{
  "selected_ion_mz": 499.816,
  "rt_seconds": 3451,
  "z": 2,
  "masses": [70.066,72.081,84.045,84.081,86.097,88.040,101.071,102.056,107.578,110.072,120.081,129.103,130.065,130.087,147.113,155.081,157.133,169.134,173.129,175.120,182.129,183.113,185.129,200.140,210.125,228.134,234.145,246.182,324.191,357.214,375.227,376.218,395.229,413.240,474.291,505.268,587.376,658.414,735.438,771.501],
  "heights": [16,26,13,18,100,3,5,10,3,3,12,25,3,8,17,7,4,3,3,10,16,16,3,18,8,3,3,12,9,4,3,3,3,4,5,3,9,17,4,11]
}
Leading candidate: QVLALVEVK (prob. 0.99)
Modifications: none; Calculated monoisotopic mass: 997.6172 Da; Cleavages seen: 7 of 8; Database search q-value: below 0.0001; Observed mass: 997.617 Da; Order not fixed by the main ion series: Q1-V2
Fragment assignments:
147.113 y1
246.182 y2
375.227 y3
474.291 y4
587.376 y5
658.414 y6
771.501 y7
228.134 b2
129.103 y1-H2O
130.087 y1-NH3
357.214 y3-H2O
210.125 b2-H2O
324.191 b3-NH3
395.229 b4-NH3
735.438 b7-H2O
101.071 a1
200.140 a2
157.133 internal-LA-CO
185.129 internal-LA
413.240 internal-ALVE
72.081 immonium V
84.045 immonium E-H2O
84.081 immonium K-NH3
86.097 immonium L/I
102.056 immonium E

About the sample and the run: The analysed material came from Microbacterium sp. Recorded for this sample: strain: HG3. Cleaved with trypsin. MS instrument: Q Exactive HF.